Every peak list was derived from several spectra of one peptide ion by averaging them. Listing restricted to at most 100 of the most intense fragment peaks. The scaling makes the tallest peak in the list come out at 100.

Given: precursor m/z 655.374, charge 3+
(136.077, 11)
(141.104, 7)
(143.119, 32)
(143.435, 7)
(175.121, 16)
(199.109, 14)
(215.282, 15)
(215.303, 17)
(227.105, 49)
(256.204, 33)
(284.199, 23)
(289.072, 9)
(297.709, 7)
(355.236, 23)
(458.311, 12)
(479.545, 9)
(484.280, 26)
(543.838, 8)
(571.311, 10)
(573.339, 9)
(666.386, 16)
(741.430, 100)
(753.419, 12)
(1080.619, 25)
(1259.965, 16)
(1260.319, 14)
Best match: [Carbamidomethyl]-IIAESISLPEIPADVLAR - 99%
Modified residues: carbamidomethylation on the N-terminus
Formula: C88H150N22O28
Share of listed intensity explained: 77%
Cleavages seen: 9 of 17
Source protein: Ribosomal protein S12 methylthiotransferase accessory factor YcaO (ycaO, P75838)
Location: 209-226
Protein's organism: Escherichia coli
Explained peaks: a1 143.119, y1 175.121, internal PE-CO 199.109, internal PE 227.105, a2 256.204, b2 284.199, b3 355.236, y4 458.311, b4 484.280, b5 571.311, y5 573.339, b6-H2O 666.386, y7 741.430, b7-H2O 753.419, y10 1080.619

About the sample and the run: Source organism: Escherichia coli. The fragments were produced by HCD.